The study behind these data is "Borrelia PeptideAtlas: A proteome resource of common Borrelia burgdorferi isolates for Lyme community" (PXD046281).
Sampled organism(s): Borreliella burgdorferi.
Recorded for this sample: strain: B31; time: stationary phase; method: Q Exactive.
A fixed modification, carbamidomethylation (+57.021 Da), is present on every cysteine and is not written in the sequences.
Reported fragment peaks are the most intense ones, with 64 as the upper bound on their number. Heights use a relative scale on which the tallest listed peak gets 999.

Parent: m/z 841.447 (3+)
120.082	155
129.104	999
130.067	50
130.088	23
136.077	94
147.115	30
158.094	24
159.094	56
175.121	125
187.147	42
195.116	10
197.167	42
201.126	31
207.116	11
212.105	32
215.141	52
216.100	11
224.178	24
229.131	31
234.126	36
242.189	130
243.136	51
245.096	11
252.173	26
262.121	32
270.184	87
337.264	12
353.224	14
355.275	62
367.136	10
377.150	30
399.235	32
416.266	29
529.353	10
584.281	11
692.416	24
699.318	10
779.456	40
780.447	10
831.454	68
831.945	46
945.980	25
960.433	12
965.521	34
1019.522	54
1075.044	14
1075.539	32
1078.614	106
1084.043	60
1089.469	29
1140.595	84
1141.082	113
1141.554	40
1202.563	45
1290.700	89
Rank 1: IKIEFNDTNRPDLWSYLGLAR as its M+1 isotope
P(correct): 90%
Other possibilities: none found
PTMs: none
Observed mass: 2521.319 Da (M+1 peak)
Residues whose order the peaks leave open: I1-K2, N6-D7, T8-N9, P11-D12, G18-A20
Ion assignments: 120.082 [immonium F], 136.077 [immonium Y], 158.094 [y1-NH3], 159.094 [immonium W], 175.121 [y1], 215.141 [internal IE-CO], 216.100 [internal TN], 224.178 [b2-H2O], 229.131 [y2-NH3], 234.126 [internal FN-CO], 242.189 [b2], 243.136 [internal IE], 262.121 [internal FN], 337.264 [b3-H2O], 355.275 [b3], 377.150 [internal FND], 399.235 [y4-NH3], 416.266 [y4], 529.353 [y5], 692.416 [y6], 779.456 [y7], 780.447 [y7 iso1], 831.454 [y14 2+], 831.945 [y14 2+ iso1], 945.980 [y16 2+], 965.521 [y8], 1019.522 [y17 2+], 1075.044 [y18-H2O 2+], 1075.539 [b9], 1078.614 [y9], 1084.043 [y18 2+], 1140.595 [y19 2+], 1141.082 [y19 2+ iso1], 1290.700 [y11]